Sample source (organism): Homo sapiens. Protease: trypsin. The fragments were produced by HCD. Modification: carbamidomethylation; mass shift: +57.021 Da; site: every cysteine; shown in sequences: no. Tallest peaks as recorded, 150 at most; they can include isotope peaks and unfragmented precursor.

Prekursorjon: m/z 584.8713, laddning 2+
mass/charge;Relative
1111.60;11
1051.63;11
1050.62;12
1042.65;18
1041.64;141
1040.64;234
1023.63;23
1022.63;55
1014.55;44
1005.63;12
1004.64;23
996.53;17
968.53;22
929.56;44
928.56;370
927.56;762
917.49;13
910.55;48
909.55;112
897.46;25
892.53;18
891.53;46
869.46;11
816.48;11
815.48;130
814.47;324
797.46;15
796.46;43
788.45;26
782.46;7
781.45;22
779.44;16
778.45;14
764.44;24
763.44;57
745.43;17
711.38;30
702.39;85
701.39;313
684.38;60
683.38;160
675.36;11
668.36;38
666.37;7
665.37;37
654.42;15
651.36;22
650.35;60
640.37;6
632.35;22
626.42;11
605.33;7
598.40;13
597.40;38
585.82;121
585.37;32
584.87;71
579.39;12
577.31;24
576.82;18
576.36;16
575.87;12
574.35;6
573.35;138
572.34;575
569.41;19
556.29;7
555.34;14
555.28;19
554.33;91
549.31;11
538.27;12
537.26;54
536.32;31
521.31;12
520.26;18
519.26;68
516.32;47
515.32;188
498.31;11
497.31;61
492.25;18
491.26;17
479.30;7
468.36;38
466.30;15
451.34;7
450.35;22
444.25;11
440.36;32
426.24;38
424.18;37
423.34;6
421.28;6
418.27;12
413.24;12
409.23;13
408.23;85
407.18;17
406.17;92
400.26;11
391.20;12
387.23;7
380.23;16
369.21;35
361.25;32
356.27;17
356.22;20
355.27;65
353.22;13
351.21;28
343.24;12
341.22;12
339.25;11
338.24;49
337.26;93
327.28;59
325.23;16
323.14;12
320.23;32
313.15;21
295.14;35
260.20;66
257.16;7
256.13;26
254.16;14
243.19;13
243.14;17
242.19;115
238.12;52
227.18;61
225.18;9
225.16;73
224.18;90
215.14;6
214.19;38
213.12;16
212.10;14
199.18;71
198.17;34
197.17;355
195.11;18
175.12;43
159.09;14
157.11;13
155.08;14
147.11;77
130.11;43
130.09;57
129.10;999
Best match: KILLEGPGTLK - near certain
Matched intensity: 76%
Bond coverage: 10 of 10
Source protein: Serine/threonine-protein kinase ULK4 (ULK4, Q96C45)
Location: 126-136
Protein's organism: Homo sapiens
Order not fixed by the main ion series: none
Annotation:
mz,ion
129.10,y1-H2O+
927.56,y9+
572.34,y6+
928.56,y9+ isotope
814.47,y8+
701.39,y7+
1040.64,y10+
515.32,y5+
683.38,y7-H2O+
1041.64,y10+ isotope
573.35,y6+ isotope
815.48,y8+ isotope
242.19,b2+
909.55,b9+
337.26,b3-H2O+
554.33,y6-H2O+
224.18,b2-H2O+
702.39,y7+ isotope
147.11,y1+
225.16,b2-NH3+
584.87,p++
199.18,internal IL-CO
260.20,y2+
355.27,b3+
227.18,internal IL
497.31,y5-H2O+
684.38,y7-H2O+ isotope
327.28,a3+
130.09,y1-NH3+
1022.63,b10+
238.12,internal PGT-H2O
338.24,b3-NH3+
910.55,b9+ isotope
516.32,y5+ isotope
891.53,b9-H2O+
929.56,y9+ 2nd isotope
130.11,y1-H2O+ isotope
796.46,y8-H2O+
214.19,a2+
597.40,b5+
468.36,b4+
369.21,internal PGTL
440.36,a4+
585.37,p++ isotope
361.25,y3+
256.13,internal PGT
1023.63,b10+ isotope
450.35,b4-H2O+
313.15,internal GPGT
356.22,internal LLE
569.41,a5+
1042.65,y10+ 2nd isotope
892.53,b9-H2O+ isotope
243.14,internal LE
356.27,b3+ isotope
576.36,p-NH3++
654.42,b6+
797.46,y8-H2O+ isotope
212.10,internal GPG
155.08,internal GP
598.40,b5+ isotope
243.19,b2+ isotope
575.87,p-H2O++
418.27,y4+
343.24,y3-H2O+
579.39,b5-H2O+
413.24,internal LLEG
816.48,y8+ 2nd isotope
498.31,y5-H2O+ isotope
626.42,a6+
400.26,y4-H2O+
339.25,b3-NH3+ isotope
225.18,b2-H2O+ isotope
574.35,y6+ 2nd isotope
215.14,internal TL
Likely interfering peptide: RPEITNWVR/2 at m/z 585.83, with y1+ 175.12, b2+ 254.16, y5+ 675.36, b6+ 711.38, y6+ 788.45, b7+ 897.46, y7+ 917.49, b8+ 996.53, y8+ 1014.55